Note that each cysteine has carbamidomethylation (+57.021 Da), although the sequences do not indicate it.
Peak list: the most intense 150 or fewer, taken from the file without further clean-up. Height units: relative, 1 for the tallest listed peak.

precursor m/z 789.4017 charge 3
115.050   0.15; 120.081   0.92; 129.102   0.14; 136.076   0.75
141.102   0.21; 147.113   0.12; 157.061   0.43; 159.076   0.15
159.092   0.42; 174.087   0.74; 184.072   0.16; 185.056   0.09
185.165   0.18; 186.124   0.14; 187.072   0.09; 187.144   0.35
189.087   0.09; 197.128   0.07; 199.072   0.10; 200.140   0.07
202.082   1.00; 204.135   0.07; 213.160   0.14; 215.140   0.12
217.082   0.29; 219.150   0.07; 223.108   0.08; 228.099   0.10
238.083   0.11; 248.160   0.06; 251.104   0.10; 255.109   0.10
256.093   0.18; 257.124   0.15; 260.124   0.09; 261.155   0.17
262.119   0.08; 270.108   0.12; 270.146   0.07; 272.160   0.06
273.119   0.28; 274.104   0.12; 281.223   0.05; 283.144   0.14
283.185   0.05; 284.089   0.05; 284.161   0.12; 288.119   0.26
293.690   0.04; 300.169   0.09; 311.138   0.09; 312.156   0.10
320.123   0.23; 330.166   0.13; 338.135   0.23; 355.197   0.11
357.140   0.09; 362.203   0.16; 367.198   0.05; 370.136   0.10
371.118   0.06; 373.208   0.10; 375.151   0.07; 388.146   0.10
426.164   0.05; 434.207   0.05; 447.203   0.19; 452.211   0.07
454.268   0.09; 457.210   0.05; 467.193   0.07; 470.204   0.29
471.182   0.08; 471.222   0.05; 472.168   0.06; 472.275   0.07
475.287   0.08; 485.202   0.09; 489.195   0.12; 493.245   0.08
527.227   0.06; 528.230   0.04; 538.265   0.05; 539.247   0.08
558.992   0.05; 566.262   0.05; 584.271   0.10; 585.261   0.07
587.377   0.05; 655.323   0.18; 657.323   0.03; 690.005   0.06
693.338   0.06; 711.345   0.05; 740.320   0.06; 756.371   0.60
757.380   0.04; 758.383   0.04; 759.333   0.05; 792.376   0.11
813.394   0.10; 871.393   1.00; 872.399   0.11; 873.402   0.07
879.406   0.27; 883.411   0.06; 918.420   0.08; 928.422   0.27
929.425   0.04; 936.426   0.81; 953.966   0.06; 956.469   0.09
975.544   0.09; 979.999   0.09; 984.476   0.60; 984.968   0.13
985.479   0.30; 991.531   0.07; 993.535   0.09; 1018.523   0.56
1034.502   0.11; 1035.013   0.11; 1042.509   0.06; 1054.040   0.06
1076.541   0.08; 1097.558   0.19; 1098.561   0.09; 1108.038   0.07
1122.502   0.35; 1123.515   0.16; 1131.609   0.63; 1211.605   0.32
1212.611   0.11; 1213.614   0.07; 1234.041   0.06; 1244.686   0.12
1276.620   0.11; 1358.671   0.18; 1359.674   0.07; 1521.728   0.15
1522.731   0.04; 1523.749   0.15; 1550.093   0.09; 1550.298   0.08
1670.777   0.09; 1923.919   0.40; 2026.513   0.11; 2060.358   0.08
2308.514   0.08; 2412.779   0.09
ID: KITDLGADGFIIWGSSDDINTK
Posterior probability: 0.90
Calculated monoisotopic mass: 2365.1802 Da
Precursor mass error: +1.3 ppm
Explained intensity: 23%
Cleavages seen: 10 of 21
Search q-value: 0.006
Peak annotations: imm. F = 120.081, y1-H2O = 129.102, y1 = 147.113, imm. W = 159.092, y2 = 248.160, internal ITD-H2O = 312.156, internal DGF = 320.123, internal ITD = 330.166, y3 = 362.203, y4 = 475.287, y7 = 792.376, y8 = 879.406, y9-H2O = 918.420, y9 = 936.426, b10 = 1018.523, y10 = 1122.502, y10 isotope = 1123.515, b11 = 1131.609, b12 = 1244.686

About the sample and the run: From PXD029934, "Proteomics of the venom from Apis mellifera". Sample organism: Apis mellifera. Sample details: material: crude venom. Digestion was done with trypsin. The mass spectrometer used for acquisition was Q Exactive HF-X.